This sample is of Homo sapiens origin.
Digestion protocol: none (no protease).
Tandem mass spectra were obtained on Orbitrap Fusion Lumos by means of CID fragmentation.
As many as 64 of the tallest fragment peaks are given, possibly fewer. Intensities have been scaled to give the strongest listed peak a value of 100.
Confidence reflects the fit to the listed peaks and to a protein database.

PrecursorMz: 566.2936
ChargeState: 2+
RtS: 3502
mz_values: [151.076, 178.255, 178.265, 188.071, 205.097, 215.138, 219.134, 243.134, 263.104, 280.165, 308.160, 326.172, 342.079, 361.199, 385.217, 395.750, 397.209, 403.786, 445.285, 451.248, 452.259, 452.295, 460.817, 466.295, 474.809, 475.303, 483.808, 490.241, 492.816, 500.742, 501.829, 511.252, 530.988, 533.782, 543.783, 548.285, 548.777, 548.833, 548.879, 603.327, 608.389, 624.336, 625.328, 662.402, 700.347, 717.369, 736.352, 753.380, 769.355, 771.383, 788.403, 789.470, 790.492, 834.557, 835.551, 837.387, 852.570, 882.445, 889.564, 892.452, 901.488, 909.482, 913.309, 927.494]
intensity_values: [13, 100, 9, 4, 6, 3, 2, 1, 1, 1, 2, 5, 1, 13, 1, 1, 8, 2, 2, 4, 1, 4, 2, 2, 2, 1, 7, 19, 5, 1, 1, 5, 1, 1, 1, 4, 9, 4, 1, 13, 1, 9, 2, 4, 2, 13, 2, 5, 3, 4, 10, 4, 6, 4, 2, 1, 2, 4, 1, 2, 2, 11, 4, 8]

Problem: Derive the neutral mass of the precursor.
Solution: The calculation (m/z − 1.00728) × 2 returns 1130.573 Da.

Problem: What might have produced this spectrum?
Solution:
#1 ETIANLERW: 0.99

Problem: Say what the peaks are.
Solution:
mz,ion
490.241,y3
717.369,y5
361.199,y2
603.327,y4
909.482,b8-H2O
788.403,y6
624.336,b6-H2O
397.209,b4-H2O
927.494,b8
205.097,y1
326.172,b3-H2O
753.380,b7-H2O
511.252,b5-H2O
771.383,b7
451.248,y7^2
901.488,y7
625.328,b6-NH3
700.347,y5-NH3
Another precursor seems to contribute: ELVKRILNF [z=2] - b2 243.134, y5 662.402, y6 790.492, b7 852.570, y7 889.564